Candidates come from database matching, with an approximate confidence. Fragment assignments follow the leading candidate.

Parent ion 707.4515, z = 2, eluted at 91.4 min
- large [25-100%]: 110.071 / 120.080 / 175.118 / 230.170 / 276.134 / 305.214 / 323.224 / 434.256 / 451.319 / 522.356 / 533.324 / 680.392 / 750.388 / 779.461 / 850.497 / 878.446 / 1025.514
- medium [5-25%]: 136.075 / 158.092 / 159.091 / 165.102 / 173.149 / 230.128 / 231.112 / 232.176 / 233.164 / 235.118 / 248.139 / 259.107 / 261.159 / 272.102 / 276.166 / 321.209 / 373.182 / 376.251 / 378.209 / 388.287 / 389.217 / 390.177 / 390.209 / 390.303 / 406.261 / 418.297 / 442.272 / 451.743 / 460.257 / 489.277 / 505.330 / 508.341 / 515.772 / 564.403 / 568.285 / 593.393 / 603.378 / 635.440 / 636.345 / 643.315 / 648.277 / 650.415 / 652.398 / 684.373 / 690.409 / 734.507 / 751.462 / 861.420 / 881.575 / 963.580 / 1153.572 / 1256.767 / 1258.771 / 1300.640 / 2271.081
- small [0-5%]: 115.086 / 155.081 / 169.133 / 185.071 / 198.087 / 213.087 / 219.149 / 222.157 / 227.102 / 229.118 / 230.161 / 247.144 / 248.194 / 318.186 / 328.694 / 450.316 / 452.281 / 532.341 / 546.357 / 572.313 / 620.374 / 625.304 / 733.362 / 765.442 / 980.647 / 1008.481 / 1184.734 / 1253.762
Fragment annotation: {"y1 +K[TMTpro]": 451.319, "y2 +I": 564.403, "y3 +A": 635.440, "y4 +V": 734.507, "y5 +F": 881.575, "y6 +V": 980.647, "b1 +[TMTpro]-E": 434.256, "b2 +V": 533.324, "b3 +F": 680.392, "b4 +V": 779.461, "b5 +A": 850.497, "b6 +I": 963.580, "a1": 406.261, "a2": 505.330, "a3": 652.398, "a4": 751.462, "imm. F": 120.080, "tag ion": 305.214}
Possible sequences:
- [TMTpro]-EVFVAIK[TMTpro]	99%
Molecular formula: C55[13C]14H114N10[15N]4O16
Calculated mass: 1412.8888 Da
Intensity explained: 37%
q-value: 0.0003
Protein match: Ephrin type-B receptor 3 (Ephb3, P54754)
Location: 654-660
Neutral mass: 1412.888 Da

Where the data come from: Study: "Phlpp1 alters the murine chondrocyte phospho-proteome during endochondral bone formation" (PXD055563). The sample comes from Mus musculus. Conditions of this sample: material: chondrocytes; extract: total protein (unenriched); fraction: 01. The proteins were cleaved with trypsin. The experiment used Orbitrap Fusion Lumos as its mass spectrometer.